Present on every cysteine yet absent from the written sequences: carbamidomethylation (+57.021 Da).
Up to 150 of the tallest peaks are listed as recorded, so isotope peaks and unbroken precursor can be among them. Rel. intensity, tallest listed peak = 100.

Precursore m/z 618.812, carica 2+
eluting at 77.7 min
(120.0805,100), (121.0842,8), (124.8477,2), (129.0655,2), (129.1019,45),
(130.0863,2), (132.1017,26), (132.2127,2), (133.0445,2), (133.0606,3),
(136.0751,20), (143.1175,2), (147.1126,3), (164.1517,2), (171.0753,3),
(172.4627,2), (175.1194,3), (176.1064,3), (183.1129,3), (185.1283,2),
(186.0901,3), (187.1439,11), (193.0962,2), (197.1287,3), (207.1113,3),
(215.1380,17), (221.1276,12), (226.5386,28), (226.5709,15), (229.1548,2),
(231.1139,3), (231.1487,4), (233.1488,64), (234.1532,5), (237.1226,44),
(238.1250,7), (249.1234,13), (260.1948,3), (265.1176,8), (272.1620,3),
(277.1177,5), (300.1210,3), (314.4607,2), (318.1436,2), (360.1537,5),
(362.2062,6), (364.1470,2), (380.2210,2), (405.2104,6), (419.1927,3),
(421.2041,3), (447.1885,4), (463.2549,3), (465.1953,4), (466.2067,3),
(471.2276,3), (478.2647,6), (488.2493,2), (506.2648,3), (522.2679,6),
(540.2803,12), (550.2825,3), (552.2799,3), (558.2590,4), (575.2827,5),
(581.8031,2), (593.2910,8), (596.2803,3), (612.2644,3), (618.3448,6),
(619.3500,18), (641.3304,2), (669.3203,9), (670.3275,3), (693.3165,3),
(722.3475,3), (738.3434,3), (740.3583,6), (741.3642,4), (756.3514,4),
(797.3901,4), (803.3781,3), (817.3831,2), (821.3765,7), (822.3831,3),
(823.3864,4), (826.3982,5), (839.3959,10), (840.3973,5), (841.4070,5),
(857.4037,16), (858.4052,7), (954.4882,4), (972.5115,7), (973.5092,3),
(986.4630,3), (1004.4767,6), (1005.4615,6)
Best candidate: TYKFESTFTL, probability 99%
Share of listed intensity explained: 62%
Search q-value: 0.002
Protein's organism: Fervidobacterium changbaicum
Measured neutral mass: 1235.609 Da
Specificity: one end was not made by the enzyme
Order not fixed by the main ion series: T1-Y2, K3-F4
Fragment annotation: 132.1017 y1, 233.1488 y2, 380.2210 y3, 972.5115 y8, 265.1176 b2, 540.2803 b4, 669.3203 b5, 756.3514 b6, 857.4037 b7, 1004.4767 b8, 215.1380 y2-H2O, 362.2062 y3-H2O, 463.2549 y4-H2O, 550.2825 y5-H2O, 826.3982 y7-H2O, 954.4882 y8-H2O, 522.2679 b4-H2O, 738.3434 b6-H2O, 839.3959 b7-H2O, 986.4630 b8-H2O, 237.1226 a2, 641.3304 a5, 221.1276 int(TF-CO), 231.1139 int(TF-H2O), 249.1234 int(TF), 277.1177 int(FE), 364.1470 int(FES), 405.2104 int(KFE), 465.1953 int(FEST), 120.0805 imm F, 136.0751 imm Y, 121.0842 imm F iso1, 234.1532 y2 iso1, 238.1250 a2 iso1, 670.3275 b5 iso1, 840.3973 b7-H2O iso1, 841.4070 b7-H2O iso2, 858.4052 b7 iso1, 973.5092 y8 iso1

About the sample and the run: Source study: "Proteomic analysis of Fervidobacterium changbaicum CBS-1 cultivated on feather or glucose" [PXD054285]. Origin (species): Fervidobacterium changbaicum. Conditions of this sample: strain: CBS-1; genome: CP026721. The peptides result from digestion with trypsin. Instrument for these spectra: Orbitrap Exploris 480.